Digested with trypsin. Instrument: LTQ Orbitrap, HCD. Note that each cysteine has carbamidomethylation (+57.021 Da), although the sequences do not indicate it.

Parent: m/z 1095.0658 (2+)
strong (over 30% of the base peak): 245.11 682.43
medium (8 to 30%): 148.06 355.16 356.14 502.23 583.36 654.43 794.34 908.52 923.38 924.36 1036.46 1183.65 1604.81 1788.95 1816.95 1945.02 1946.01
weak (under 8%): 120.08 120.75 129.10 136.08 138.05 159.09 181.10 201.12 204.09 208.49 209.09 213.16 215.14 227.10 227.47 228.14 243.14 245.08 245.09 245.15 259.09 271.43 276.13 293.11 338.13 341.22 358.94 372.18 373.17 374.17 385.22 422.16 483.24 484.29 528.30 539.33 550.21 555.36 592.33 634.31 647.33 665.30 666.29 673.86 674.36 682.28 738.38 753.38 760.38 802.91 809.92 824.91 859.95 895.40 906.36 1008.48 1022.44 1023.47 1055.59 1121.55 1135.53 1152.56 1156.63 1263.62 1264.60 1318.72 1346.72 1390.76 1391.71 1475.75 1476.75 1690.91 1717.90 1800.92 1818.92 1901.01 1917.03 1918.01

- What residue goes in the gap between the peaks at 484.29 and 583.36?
  The peaks are 99.07 apart, matching valine (V) with residue mass 99.07.

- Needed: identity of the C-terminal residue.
  Glutamate, symbol E.

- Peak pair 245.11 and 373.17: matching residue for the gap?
  The peaks are 128.06 apart, matching glutamine (Q) with residue mass 128.06.

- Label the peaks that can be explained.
  148.06: y1, 245.11: y2, 373.17: y3, 385.22: b3, 484.29: b4, 583.36: b5, 682.43: b6, 908.52: b8, 1055.59: b9, 528.30: b9(2+), 1183.65: b10, 592.33: b10(2+), 1346.72: b11, 673.86: b11(2+), 1475.75: b12, 738.38: b12(2+), 1604.81: b13, 802.91: b13(2+), 1717.90: b14, 1816.95: b15, 1945.02: b16, 227.10: y2-H2O, 355.16: y3-H2O, 356.14: y3-NH3, 555.36: a5, 654.43: a6, 1318.72: a11, 1788.95: a15, 213.16: internal LV, 215.14: internal EL-CO, 228.14: internal VQ, 243.14: internal EL, 259.09: internal EE, 276.13: internal FQ, 293.11: internal YE, 341.22: internal LVQ, 372.18: internal EEL, 374.17: internal PEF, 422.16: internal YEE, 502.23: internal PEFQ, 550.21: internal QYEE, 665.30: internal PEFQY, 794.34: internal PEFQYE, 120.08: immonium F, 136.08: immonium Y, 674.36: b11(2+) isotope, 1476.75: b12 isotope, 1946.01: b16 isotope

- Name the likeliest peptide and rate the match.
  RVEVVVPEFQYEELVQPE (prob. 99%)

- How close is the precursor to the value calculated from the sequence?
  By calculation the m/z is 1095.0599, which means an error of +5.4 ppm.

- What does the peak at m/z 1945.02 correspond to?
  The signal at m/z 1945.02 corresponds to b16, namely the first 16 residues (RVEVVVPEFQYEELVQ), charge 1+.

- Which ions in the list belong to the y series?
  y1, y2 and y3.

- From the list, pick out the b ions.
  b3, b4, b5, b6, b8, b9, b10, b11, b12, b13, b14, b15 and b16.